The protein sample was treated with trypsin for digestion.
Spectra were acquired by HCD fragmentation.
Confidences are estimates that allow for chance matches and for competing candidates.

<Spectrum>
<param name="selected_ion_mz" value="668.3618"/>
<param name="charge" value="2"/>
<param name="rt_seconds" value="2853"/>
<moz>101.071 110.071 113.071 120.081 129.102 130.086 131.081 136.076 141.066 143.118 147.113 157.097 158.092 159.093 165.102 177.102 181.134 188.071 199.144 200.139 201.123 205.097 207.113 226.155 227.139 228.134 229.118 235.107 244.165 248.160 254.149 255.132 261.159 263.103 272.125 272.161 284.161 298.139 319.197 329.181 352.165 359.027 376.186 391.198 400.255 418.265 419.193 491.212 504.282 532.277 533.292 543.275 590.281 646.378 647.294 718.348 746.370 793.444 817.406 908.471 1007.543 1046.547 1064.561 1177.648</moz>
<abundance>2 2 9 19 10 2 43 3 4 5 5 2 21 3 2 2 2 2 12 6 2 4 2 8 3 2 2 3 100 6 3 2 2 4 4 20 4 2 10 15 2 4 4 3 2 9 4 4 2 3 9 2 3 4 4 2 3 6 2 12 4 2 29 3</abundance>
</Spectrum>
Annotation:
  147.113 y1 +K
  248.160 y2 +T
  319.197 y3 +A
  418.265 y4 +V
  533.292 y5 +D
  646.378 y6 +I
  793.444 y7 +F
  908.471 y8 +D
  1007.543 y9 +V
  1064.561 y10 +G
  1177.648 y11 +L
  272.161 b2 +(+57.02)-TL
  329.181 b3 +G
  543.275 b5 +VD
  129.102 y1-H2O
  130.086 y1-NH3
  400.255 y4-H2O
  1046.547 y10-H2O
  254.149 b2-H2O
  131.081 a1
  244.165 a2
  157.097 internal GV
  201.123 internal ID-CO
  229.118 internal ID
  235.107 internal DF-CO
  261.159 internal FI
  263.103 internal DF
  272.125 internal GVD
  376.186 internal DFI
  419.193 internal GVDF
  491.212 internal DFID
  120.081 Imm-F
Top hit: (+57.02)-TLGVDFIDVATK (fairly high, 85%)
Modifications: carbamidomethylation on the N-terminus
Theoretical neutral mass: 1334.7082 Da
Error: +0.6 ppm
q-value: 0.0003
Neutral mass: 1334.709 Da